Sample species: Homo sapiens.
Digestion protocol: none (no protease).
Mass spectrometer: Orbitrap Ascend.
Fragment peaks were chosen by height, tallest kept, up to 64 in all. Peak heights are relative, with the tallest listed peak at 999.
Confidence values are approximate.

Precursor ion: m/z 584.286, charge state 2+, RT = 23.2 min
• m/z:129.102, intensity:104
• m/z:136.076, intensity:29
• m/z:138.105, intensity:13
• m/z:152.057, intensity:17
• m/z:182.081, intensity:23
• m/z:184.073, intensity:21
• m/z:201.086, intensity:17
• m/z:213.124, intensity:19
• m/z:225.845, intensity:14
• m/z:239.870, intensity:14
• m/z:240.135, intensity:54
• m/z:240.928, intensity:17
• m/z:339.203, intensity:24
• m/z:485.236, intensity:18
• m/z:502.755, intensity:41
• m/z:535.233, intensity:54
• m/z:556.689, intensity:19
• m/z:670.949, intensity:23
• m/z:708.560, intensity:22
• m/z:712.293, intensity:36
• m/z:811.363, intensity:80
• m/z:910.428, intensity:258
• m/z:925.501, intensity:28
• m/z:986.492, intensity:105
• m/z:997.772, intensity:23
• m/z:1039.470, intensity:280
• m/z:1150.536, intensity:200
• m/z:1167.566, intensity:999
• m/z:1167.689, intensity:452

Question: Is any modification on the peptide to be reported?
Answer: No, there is none to report.

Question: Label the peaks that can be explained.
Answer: parent at 1167.566, y9 at 1039.470, y8 at 910.428, b9 at 986.492, y7 at 811.363, b2-H2O at 240.135, y6 at 712.293, imm(Y) at 136.076, b3-H2O at 339.203, y1 at 182.081, b9-NH3²⁺ at 485.236

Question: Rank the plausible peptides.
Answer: KEVVSRGDDY (confident)

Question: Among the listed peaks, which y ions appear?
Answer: y1, y6, y7, y8 and y9.